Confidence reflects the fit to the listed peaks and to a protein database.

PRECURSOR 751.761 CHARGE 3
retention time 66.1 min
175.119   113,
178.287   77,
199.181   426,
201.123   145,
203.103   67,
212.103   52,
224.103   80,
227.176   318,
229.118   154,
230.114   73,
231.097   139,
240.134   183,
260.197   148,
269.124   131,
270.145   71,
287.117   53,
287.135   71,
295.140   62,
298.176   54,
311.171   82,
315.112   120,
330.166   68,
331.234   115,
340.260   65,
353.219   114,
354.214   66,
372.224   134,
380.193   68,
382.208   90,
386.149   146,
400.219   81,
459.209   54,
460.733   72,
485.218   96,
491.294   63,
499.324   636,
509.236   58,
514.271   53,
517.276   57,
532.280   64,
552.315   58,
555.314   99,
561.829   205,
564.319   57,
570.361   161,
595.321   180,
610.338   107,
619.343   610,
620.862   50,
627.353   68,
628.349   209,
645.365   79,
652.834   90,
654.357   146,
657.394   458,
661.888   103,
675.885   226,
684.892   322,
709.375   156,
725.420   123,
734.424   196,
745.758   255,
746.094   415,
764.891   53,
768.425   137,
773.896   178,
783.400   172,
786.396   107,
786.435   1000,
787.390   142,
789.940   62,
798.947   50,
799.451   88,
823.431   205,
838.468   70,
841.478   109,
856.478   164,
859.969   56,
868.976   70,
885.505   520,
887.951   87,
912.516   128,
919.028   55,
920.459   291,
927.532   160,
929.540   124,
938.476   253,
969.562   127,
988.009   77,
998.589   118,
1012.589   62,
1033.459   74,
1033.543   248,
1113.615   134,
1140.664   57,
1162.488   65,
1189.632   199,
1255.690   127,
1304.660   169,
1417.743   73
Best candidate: [Acetyl]-AKIAAIFQLLDKNVTVSSHR
Certainty: 0.55
Other candidates: none of these (confidence 0.45)
Precursor neutral mass: 2252.261 Da
Peak annotations: [(175.119, "y1"), (491.294, "b9-NH3++"), (619.343, "y11-H2O++"), (628.349, "y11++"), (675.885, "y12-H2O++"), (684.892, "y12++"), (745.758, "p-H2O+++"), (746.094, "p-NH3+++"), (885.505, "b8"), (919.028, "b17-H2O++"), (998.589, "b9"), (1255.690, "y11")]

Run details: In terms of species, the sample is from Escherichia coli. Protein cleavage by trypsin. The mass spectrometer was Orbitrap Fusion Lumos.